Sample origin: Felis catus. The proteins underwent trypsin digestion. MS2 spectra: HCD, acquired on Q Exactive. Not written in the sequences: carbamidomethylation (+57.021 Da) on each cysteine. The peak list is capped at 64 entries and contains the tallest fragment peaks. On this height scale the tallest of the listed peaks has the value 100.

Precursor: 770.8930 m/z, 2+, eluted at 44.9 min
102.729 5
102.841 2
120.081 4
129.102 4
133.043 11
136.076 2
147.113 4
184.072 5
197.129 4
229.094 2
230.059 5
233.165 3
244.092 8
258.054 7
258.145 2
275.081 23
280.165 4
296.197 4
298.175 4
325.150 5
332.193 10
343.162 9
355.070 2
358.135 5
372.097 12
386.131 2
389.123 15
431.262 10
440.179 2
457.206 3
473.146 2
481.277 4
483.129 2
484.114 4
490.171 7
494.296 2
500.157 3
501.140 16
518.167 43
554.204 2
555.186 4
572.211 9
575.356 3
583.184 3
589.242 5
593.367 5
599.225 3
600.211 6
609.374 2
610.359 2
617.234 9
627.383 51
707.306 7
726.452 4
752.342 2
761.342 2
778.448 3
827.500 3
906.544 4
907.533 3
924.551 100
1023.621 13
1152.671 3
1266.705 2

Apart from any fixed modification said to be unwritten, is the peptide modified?
Nope.

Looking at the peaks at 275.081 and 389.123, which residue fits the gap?
gap=114.042; residue=asparagine (N); residue mass=114.043

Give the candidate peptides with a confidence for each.
1) CNNEVPTVPVVGQK: 0.99

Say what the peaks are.
129.102 is y1-18 | 133.043 is a1 | 147.113 is y1 | 197.129 is int(VP) | 229.094 is int(NN) | 244.092 is int(NE) | 258.054 is b2-17 | 258.145 is y2-17 | 275.081 is b2 | 280.165 is int(VPT-18) | 296.197 is int(VPV) | 298.175 is int(VPT) | 325.150 is int(NEV-18) | 332.193 is y3 | 343.162 is int(NEV) | 358.135 is int(NNE) | 372.097 is b3-17 | 389.123 is b3 | 431.262 is y4 | 457.206 is int(NNEV) | 481.277 is int(PVVGQ) | 490.171 is a4 | 494.296 is int(PTVPV) | 500.157 is b4-18 | 501.140 is b4-17 | 518.167 is b4 | 589.242 is a5 | 593.367 is int(PTVPVV) | 599.225 is b5-18 | 600.211 is b5-17 | 610.359 is y6-17 | 617.234 is b5 | 627.383 is y6 | 726.452 is y7 | 827.500 is y8 | 906.544 is y9-18 | 907.533 is y9-17 | 924.551 is y9 | 1023.621 is y10 | 1152.671 is y11 | 1266.705 is y12

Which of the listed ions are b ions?
b2, b3, b4 and b5.